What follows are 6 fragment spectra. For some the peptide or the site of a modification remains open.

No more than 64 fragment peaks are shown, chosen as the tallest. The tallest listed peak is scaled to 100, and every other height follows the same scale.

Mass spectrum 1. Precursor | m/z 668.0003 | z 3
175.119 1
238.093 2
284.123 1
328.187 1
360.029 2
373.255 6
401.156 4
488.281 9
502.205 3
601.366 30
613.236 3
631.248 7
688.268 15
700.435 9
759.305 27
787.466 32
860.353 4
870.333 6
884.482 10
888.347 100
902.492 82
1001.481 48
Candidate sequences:
1) [+43.0058]-GHYTEGAELVDSVLDVVR (high)
Modifications: carbamylation on the N-terminus
Elemental formula: C86H136N24O31
Calculated mass: 2000.9803 Da
Peak identities: b8 at 888.35; y8 at 902.49; y7 at 787.47; y5 at 601.37; b7 at 759.31; b6 at 688.27; y8-H2O at 884.48; y6 at 700.44; y4 at 488.28; b5 at 631.25; y3 at 373.26; b8-H2O at 870.33; b3 at 401.16; a8 at 860.35; b5-H2O at 613.24; b4 at 502.21; b2 at 238.09; LVD internal at 328.19; y1 at 175.12

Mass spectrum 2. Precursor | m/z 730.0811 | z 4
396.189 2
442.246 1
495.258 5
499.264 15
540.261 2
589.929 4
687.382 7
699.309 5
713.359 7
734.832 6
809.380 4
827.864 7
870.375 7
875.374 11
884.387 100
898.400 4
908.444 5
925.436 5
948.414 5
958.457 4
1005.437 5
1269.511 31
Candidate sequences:
1) GPP[+15.9949]GAVGSP[+15.9949]GVNGAP[+15.9949]GEAGRDGNP[+15.9949]GNDGPP[+15.9949]GR (very low)
Peak identities: y18 2+ at 884.39; y5 at 499.26; y18-H2O 2+ at 875.37; y17 2+ at 827.86; y15 2+ at 734.83; b6 at 495.26; y20 2+ at 948.41; y14 2+ at 699.31; y21 2+ at 1005.44; b11 at 908.44; b10 at 809.38; y9 at 898.40; y18 3+ at 589.93; b5 at 396.19; y4 at 442.25

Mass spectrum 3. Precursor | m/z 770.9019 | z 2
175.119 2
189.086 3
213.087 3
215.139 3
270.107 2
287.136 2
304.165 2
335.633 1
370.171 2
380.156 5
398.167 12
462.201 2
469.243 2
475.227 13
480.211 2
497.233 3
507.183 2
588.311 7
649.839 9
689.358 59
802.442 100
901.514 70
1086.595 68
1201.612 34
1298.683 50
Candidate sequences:
1) ELPDGQVITIGNER (very high)
Modifications: none
Elemental formula: C65H109N19O24
Calculated mass: 1539.7893 Da
Peak identities: y7 at 802.44; y8 at 901.51; y10 at 1086.60; y6 at 689.36; y12 at 1298.68; y11 at 1201.61; y4 at 475.23; PDGQ internal at 398.17; y12 2+ at 649.84; y5 at 588.31; PDGQV internal at 497.23; a2 at 215.14; PD internal at 213.09; y1 at 175.12; y2-NH3 at 287.14; y2 at 304.17; PDG internal at 270.11

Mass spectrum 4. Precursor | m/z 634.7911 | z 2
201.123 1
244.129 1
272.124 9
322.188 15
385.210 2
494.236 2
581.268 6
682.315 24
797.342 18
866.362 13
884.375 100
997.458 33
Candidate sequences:
1) [+43.0058]-DIISDTSGDFR (high)
Modifications: carbamylation on the N-terminus
Elemental formula: C52H81N15O22
Calculated mass: 1267.5681 Da
Peak identities: y8 at 884.38; y9 at 997.46; y6 at 682.32; y7 at 797.34; y2 at 322.19; y8-H2O at 866.36; b2 at 272.12; y5 at 581.27; b3 at 385.21; y4 at 494.24; a2 at 244.13; IS internal at 201.12

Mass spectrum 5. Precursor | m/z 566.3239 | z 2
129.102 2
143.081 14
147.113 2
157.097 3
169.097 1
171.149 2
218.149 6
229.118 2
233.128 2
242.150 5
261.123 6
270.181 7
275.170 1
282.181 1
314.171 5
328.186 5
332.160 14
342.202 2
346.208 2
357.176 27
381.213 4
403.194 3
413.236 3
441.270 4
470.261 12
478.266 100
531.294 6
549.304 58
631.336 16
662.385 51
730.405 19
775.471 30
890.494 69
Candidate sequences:
1) [+43.0058]-VVDLLAPYAK (high)
Modifications: carbamylation on the N-terminus
Elemental formula: C53H86N12O15
Calculated mass: 1130.6336 Da
Source protein: ATP synthase F(1) complex subunit beta, mitochondrial (ATP5F1B, P06576)
Residues: 189-198
Peak identities: y4 at 478.27; y8 at 890.49; y5 at 549.30; y6 at 662.39; y7 at 775.47; b3 at 357.18; b1 at 143.08; APY internal at 332.16; b4 at 470.26; y2 at 218.15; PY internal at 261.12; VDL internal at 328.19; b2 at 242.15; y3 at 381.21; VDLL internal at 441.27; APYA internal at 403.19; DLLA internal at 413.24; y1-H2O at 129.10; DL internal at 229.12; DLL internal at 342.20; y1 at 147.11; PY-CO internal at 233.13; LAP internal at 282.18; AP internal at 169.10

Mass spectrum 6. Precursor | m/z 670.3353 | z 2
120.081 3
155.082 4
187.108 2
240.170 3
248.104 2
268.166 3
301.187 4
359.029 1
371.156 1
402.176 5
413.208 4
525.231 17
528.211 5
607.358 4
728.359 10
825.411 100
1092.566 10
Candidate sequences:
1) [+43.0058]-GFPGLPGPSGEPGK (low)
Peak identities: y9 at 825.41; PGPSGE internal at 525.23; y8 at 728.36; y12 at 1092.57; b4 at 402.18; y3 at 301.19; y9 2+ at 413.21; PG internal at 155.08; PGL internal at 268.17; immonium F at 120.08; y2-NH3 at 187.11; b2 at 248.10; PSGE internal at 371.16

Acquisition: The specimen is from Homo sapiens. Digestion: trypsin. Acquisition was done on Q Exactive.